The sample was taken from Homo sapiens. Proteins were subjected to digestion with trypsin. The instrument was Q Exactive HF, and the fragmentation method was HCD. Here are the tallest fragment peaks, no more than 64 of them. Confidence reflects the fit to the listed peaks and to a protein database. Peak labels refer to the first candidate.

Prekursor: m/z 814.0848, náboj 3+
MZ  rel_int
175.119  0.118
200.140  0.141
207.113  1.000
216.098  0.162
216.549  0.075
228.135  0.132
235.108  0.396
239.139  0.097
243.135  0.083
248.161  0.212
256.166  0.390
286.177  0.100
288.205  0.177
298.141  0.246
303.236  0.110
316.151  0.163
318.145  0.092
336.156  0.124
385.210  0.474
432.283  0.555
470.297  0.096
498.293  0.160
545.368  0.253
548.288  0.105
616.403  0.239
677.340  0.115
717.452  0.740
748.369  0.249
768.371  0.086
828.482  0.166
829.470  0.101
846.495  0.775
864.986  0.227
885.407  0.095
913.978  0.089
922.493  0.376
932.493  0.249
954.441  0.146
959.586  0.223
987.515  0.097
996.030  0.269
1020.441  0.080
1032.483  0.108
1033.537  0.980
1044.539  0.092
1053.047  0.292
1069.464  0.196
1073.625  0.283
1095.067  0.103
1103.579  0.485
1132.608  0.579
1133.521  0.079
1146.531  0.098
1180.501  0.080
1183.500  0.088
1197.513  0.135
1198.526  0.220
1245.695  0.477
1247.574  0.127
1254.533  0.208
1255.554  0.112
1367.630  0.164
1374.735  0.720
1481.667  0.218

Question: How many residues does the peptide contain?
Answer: The peptide has 21 residues.

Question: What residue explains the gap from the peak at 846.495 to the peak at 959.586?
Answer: Spacing 113.091 -> leucine or isoleucine (L/I), residue mass 113.084.

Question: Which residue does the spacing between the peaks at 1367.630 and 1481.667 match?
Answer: The gap comes to 114.037. The residue that fits is asparagine (N), residue mass 114.043.

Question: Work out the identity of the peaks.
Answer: y2 at 248.161, y3 at 432.283, y4 at 545.368, y5 at 616.403, y6 at 717.452, y7 at 846.495, y8 at 959.586, y9 at 1073.625, y14++ at 829.470, y15++ at 864.986, y16++ at 922.493, y17++ at 996.030, y18++ at 1053.047, y19++ at 1103.579, b2 at 235.108, b3 at 336.156, b10 at 1183.500, b11 at 1254.533, b12 at 1367.630, b13 at 1481.667, y7-H2O at 828.482, y16-NH3++ at 913.978, y17-NH3++ at 987.515, y18-NH3++ at 1044.539, y19-NH3++ at 1095.067, b3-H2O at 318.145, a2 at 207.113, int. LN-CO at 200.140, int. TN at 216.098, int. LN at 228.135, int. IE at 243.135, int. K(prop)T at 286.177, int. TAIK(prop) at 470.297

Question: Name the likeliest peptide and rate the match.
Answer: AYTNFDAERDALNIETAIK(prop)TK
Confidence: 90%